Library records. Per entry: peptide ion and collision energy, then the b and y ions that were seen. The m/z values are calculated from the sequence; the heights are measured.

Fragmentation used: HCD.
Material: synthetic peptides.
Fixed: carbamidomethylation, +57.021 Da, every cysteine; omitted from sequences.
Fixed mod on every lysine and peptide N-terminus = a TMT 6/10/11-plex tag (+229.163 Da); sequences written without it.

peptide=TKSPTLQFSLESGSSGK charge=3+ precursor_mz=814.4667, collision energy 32
331.218(20)(b1+) 344.742(10)(b2++) 376.276(70)(y1+) 388.258(60)(b3++)
433.297(200)(y2+) 487.308(190)(b5++) 520.329(240)(y3+) 543.850(260)(b6++)
607.361(290)(y4+) 607.879(999)(b7++) 664.383(509)(y5+) 681.413(569)(b8++)
688.476(20)(b2+) 724.929(869)(b9++) 751.415(759)(y6+) 775.508(40)(b3+)
781.471(350)(b10++) 845.993(709)(b11++) 880.457(529)(y7+) 889.509(220)(b12++)
918.019(80)(b13++) 961.535(80)(b14++) 973.608(40)(b5+) 993.541(140)(y8+)
1005.051(30)(b15++) 1056.091(20)(y16++) 1080.573(250)(y9+) 1086.692(60)(b6+)
1214.751(50)(b7+) 1227.642(110)(y10+) 1355.700(40)(y11+) 1361.819(20)(b8+)
1448.851(20)(b9+)

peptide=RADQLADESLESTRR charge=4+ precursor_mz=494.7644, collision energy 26
175.119(71)(y1+) 260.154(143)(y4++) 286.671(999)(b3++) 424.733(143)(y7++)
489.254(214)(y8++) 500.275(214)(b7++) 546.768(71)(y9++) 564.796(143)(b8++)
582.286(143)(y10++) 601.313(143)(b14+++) 608.312(214)(b9++) 702.857(428)(y12++)
729.375(71)(b11++)

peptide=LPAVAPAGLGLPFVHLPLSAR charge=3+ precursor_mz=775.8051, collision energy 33
175.119(40)(y1+) 246.156(10)(y2+) 333.188(30)(y3+) 343.254(340)(b1+)
397.238(130)(y7++) 446.272(10)(y4+) 446.772(80)(y8++) 511.344(100)(b3+)
520.306(30)(y9++) 543.325(619)(y5+) 568.832(669)(y10++) 610.413(350)(b4+)
625.374(60)(y11++) 653.885(50)(y12++) 656.409(250)(y6+) 681.450(999)(b5+)
710.427(20)(y13++) 738.938(20)(y14++) 793.468(410)(y7+) 822.983(70)(y16++)
835.503(90)(b15++) 849.540(70)(b7+) 858.501(20)(y17++) 892.045(40)(b16++)
892.536(150)(y8+) 906.561(280)(b8+) 992.081(50)(y20++) 1019.645(60)(b9+)
1039.605(80)(y9+) 1076.667(330)(b10+) 1136.657(959)(y10+) 1189.751(240)(b11+)
1249.742(30)(y11+) 1306.763(90)(y12+) 1419.847(10)(y13+) 1476.869(20)(y14+)
1532.940(10)(b14+) 1644.958(20)(y16+)

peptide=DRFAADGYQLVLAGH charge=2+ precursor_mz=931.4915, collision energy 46
156.077(999)(y1+) 213.098(430)(y2+) 284.135(160)(y3+) 345.197(140)(b1+)
397.219(20)(y4+) 481.748(110)(b7++) 501.298(70)(b2+) 563.280(100)(b8++)
572.293(60)(y11++) 627.309(310)(b9++) 719.404(40)(b4+) 790.441(30)(b5+)
905.468(310)(b6+) 962.489(70)(b7+) 1125.553(100)(b8+) 1253.611(60)(b9+)

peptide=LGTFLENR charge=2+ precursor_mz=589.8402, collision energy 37
175.119(509)(y1+) 289.162(999)(y2+) 343.254(280)(b1+) 390.206(10)(y6++)
400.276(130)(b2+) 418.204(50)(y3+) 501.323(360)(b3+) 531.289(60)(y4+)
648.392(819)(b4+) 678.357(90)(y5+) 761.476(500)(b5+) 779.405(60)(y6+)
836.426(519)(y7+) 890.518(549)(b6+) 1004.561(250)(b7+)

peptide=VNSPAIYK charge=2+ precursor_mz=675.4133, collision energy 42
329.239(999)(b1+) 376.276(929)(y1+) 410.760(10)(y5++) 443.282(919)(b2+)
530.314(599)(b3+) 539.339(949)(y2+) 627.366(50)(b4+) 652.423(290)(y3+)
698.403(509)(b5+) 723.460(100)(y4+) 811.488(240)(b6+) 820.513(440)(y5+)
907.545(120)(y6+) 974.551(70)(b7+) 1021.588(120)(y7+)